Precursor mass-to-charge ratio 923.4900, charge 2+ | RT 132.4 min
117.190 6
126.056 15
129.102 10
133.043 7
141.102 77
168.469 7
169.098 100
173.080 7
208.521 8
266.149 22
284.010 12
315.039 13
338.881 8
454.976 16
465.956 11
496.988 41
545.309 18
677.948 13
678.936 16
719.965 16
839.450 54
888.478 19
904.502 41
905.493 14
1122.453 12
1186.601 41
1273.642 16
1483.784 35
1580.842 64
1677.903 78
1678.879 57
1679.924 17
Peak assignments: {"b2": 169.098, "y16": 1677.903, "a2": 141.102, "y15": 1580.842, "y16++": 839.450, "y11": 1186.601, "y14": 1483.784, "b3": 266.149, "y5": 545.309, "y12": 1273.642}
Proposed peptide: APPPPISPTQLSDVSSPR
Match confidence: 0.90
Modified residues: none | Molecular formula: C81H132N22O27 | Monoisotopic mass: 1844.9632 Da | Source protein: Ankycorbin (RAI14, Q9P0K7) | Protein's organism: Homo sapiens | Residues the ladder does not order: A1-P2, P5-I6, P8-D13, V14-R18

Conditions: In terms of species, the sample is from Homo sapiens. Recorded for this sample: strain: HEK293T; material: cells; method: Q Exactive, data-dependent MS/MS. For digestion, trypsin was used. Acquired with HCD fragmentation.